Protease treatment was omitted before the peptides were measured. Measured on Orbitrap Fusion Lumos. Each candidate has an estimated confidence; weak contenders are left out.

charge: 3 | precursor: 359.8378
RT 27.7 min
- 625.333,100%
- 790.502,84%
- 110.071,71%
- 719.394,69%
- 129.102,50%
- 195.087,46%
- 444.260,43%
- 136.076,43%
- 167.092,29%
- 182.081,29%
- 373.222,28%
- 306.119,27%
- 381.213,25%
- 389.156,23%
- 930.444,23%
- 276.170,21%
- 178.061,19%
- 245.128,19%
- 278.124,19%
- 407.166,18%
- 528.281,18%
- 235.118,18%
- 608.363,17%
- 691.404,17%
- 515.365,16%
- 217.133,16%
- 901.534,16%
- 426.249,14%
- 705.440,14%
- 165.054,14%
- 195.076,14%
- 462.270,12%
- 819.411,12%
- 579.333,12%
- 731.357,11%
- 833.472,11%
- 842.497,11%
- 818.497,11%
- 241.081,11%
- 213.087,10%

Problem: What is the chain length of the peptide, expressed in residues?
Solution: Number of residues: 9.

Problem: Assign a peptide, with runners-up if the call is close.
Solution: EEGHPFKAY [0.99]

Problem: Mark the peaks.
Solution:
625.33 y5
110.07 immonium H
444.26 PFKA internal
136.08 immonium Y
182.08 y1
373.22 PFK internal
381.21 y3
930.44 y8-18
528.28 y4
819.41 y7
241.08 b2-18

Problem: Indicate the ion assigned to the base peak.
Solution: The peak at m/z 625.333 is y5: the last 5 residues (PFKAY), charge 1+.